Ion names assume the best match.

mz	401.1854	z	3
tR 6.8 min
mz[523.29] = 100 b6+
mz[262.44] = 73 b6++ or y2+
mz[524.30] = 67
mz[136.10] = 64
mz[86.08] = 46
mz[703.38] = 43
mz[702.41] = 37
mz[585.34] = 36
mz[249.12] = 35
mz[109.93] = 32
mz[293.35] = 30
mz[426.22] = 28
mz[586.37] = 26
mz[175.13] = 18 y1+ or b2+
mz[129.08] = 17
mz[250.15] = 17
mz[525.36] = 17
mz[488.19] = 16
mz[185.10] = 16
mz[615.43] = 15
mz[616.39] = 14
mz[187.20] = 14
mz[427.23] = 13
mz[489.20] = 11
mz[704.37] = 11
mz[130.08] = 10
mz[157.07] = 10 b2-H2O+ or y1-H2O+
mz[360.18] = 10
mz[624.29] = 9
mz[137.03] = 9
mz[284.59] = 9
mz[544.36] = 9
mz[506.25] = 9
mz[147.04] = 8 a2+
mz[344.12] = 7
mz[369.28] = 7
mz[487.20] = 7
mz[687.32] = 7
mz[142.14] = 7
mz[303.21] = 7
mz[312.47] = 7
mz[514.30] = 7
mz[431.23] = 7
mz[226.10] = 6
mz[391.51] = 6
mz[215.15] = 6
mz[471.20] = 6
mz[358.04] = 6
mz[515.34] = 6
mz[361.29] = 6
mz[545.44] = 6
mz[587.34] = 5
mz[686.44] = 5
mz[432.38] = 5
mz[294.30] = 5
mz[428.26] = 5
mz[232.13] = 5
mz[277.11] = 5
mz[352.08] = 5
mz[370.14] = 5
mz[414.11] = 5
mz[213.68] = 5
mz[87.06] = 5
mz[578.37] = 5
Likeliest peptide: SSSSSSSSSRSR (probable)
Molecular formula: C42H76N18O23
Precursor error: +1.1 ppm
Matched intensity: 20%
Observed mass: 1200.534 Da
Order not fixed by the main ion series: S7-R12

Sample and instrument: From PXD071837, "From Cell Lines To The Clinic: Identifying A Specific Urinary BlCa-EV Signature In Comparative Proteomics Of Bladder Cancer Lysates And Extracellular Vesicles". Species: Homo sapiens. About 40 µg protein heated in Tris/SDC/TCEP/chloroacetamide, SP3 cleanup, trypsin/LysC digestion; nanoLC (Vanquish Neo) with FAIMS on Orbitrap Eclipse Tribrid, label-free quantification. Enzymatic digestion was performed using trypsin. Instrument: Orbitrap Eclipse, HCD. Low-resolution MS/MS; allow 0.5 m/z on fragment masses.